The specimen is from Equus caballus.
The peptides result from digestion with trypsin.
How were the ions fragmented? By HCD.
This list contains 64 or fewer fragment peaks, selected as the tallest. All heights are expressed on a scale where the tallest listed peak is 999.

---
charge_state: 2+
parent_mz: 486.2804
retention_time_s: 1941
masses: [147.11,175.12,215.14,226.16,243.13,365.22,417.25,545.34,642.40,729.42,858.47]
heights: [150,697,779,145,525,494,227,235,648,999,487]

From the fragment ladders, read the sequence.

The precursor's neutral mass is 970.546 Da, given m/z 486.2804 and charge 2+.

y series | from C-terminus | start H2O + H+ (19.018):
y1 175.12: +156.10 = R
y3 417.25: +242.13 = maybe E + L/I, or K + N; order not shown
y4 545.34: +128.09 = K
y5 642.40: +97.06 = P
y6 729.42: +87.02 = S
y7 858.47: +129.05 = E
Mass difference, last y ion to MH+: 113.08 = L/I

Putting the steps together: LESPK[gap 242.13]R. This is not a full sequence. L is written for L/I.

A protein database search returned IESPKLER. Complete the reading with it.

The gap of 242.13 is LE, calculated 242.127.
Peptide mass: 970.545 Da (calculated).

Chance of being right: 99%
Peak assignments: y6 (729.42), a2 (215.14), y1 (175.12), y5 (642.40), b2 (243.13), y6++ (365.22), y7 (858.47), y4 (545.34), y3 (417.25), int PK (226.16)